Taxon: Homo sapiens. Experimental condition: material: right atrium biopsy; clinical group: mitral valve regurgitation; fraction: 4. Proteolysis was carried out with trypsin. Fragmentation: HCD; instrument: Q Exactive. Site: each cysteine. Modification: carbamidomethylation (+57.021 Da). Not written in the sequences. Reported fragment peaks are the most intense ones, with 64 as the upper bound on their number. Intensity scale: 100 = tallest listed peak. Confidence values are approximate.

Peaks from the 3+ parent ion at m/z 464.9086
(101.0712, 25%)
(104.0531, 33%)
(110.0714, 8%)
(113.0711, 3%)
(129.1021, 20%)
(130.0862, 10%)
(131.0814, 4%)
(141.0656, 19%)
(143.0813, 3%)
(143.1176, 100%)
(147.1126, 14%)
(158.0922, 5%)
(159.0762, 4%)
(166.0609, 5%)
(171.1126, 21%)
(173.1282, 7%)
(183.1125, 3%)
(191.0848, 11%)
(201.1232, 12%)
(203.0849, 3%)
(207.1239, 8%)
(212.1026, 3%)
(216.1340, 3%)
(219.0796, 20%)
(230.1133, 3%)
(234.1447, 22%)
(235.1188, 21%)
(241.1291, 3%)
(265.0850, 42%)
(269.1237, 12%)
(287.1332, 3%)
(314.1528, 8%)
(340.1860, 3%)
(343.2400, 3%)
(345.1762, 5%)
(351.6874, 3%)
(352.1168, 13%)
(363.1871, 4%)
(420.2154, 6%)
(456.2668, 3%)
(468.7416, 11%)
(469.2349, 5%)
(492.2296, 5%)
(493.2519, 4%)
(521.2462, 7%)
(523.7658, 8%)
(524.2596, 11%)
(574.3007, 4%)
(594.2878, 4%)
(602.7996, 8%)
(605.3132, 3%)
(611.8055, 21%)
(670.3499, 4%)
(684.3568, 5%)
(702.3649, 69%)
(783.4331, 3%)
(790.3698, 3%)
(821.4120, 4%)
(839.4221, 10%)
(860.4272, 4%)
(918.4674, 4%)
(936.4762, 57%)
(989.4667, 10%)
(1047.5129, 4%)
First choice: AVGTQPHPLEESK
Probability: 99%
Next best: n/a
Modifications: none | Formula: C60H97N17O21 | Theoretical neutral mass: 1391.7045 Da | Bonds covered: 9 of 12 | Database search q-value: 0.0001 | Species: Homo sapiens | Neutral mass: 1391.704 Da
Assigned peaks: a2 at 143.1176, y6 at 702.3649, y8 at 936.4762, imm. Q at 101.0712, y2 at 234.1447, b2 at 171.1126, int PH at 235.1188, y11++ at 611.8055, y1-H2O at 129.1021, int GT-H2O at 141.0656, y1 at 147.1126, int GTQ-H2O at 269.1237, y8++ at 468.7416, y9-NH3++ at 524.2596, y7 at 839.4221, y1-NH3 at 130.0862, int PH-CO at 207.1239, y11-H2O++ at 602.7996, y9-H2O++ at 523.7658, imm. H at 110.0714, y7++ at 420.2154, y6-H2O at 684.3568, y4 at 492.2296, y3-H2O at 345.1762, int GT-CO at 131.0814, int PHPLE at 574.3007, y7-H2O at 821.4120, int GT at 159.0762, y9-NH3 at 1047.5129, y8-H2O at 918.4674, y3 at 363.1871, int TQ-H2O at 212.1026, y2-H2O at 216.1340, y6++ at 351.6874, y5 at 605.3132, int GTQ at 287.1332, int TQ at 230.1133, int PLE at 340.1860